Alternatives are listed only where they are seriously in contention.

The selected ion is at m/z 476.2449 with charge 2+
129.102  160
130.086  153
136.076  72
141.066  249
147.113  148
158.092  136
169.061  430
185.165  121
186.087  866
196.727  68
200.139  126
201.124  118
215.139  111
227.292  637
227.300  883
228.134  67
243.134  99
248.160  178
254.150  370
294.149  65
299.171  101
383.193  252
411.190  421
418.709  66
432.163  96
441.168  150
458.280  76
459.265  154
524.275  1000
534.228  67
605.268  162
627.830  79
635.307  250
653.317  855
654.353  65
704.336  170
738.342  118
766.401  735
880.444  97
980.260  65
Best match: ANLEIM(+31.99)TK, probability 0.90
Elemental formula: C39H70N10O15S
Monoisotopic mass: 950.4743 Da
Intensity explained: 59%
Backbone bonds with an ion: 7 of 7
Protein match: HLA class II histocompatibility antigen, DR alpha chain (HLA-DRA, P01903)
Species: Homo sapiens
Observed mass: 950.475 Da
Order not fixed by the main ion series: none
Labelled peaks:
147.113  y1
248.160  y2
411.190  y3
524.275  y4
653.317  y5
766.401  y6
880.444  y7
186.087  b2
299.171  b3
129.102  y1-H2O
130.086  y1-NH3
635.307  y5-H2O
169.061  b2-NH3
158.092  a2
200.139  int. NL-CO
215.139  int. LE-CO
228.134  int. NL
243.134  int. LE

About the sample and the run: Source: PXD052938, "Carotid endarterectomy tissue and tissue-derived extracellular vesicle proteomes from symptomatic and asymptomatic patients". Sample: Homo sapiens. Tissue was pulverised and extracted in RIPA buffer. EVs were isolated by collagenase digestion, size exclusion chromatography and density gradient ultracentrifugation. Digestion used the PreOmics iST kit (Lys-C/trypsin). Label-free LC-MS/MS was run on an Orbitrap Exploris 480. The peptides result from digestion with trypsin. Fragmentation by HCD; spectra measured on Orbitrap Exploris 480.